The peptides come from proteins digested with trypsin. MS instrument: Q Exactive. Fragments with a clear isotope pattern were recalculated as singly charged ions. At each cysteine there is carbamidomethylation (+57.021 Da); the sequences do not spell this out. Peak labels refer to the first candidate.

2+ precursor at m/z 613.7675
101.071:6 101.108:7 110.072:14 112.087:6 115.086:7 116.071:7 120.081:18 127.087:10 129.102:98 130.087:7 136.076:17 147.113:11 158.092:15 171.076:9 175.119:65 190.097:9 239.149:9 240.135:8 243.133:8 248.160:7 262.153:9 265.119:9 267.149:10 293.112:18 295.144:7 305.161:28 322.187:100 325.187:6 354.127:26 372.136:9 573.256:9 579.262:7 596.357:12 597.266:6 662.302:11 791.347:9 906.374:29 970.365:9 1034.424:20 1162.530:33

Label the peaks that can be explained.
- y1 +R, 175.119
- y2 +S, 262.153
- y4 +WM, 579.262
- y7 +DEM[Oxidation], 970.365
- y1-NH3, 158.092
- y6-CH4SO, 791.347
- y7-CH4SO, 906.374
- b2-H2O, 239.149
- b2-NH3, 240.135
- b8-H2O, 1034.424
- a1, 101.108
- imm Q, 101.071
- imm R-NH3, 112.087

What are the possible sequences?
KQDEM[Oxidation]WMSR - high, 95%

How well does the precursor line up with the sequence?
The theoretical m/z is 613.7683, which gives an error of -1.2 ppm.

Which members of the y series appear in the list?
y1, y2, y4 and y7.

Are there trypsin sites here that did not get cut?
1, after K1.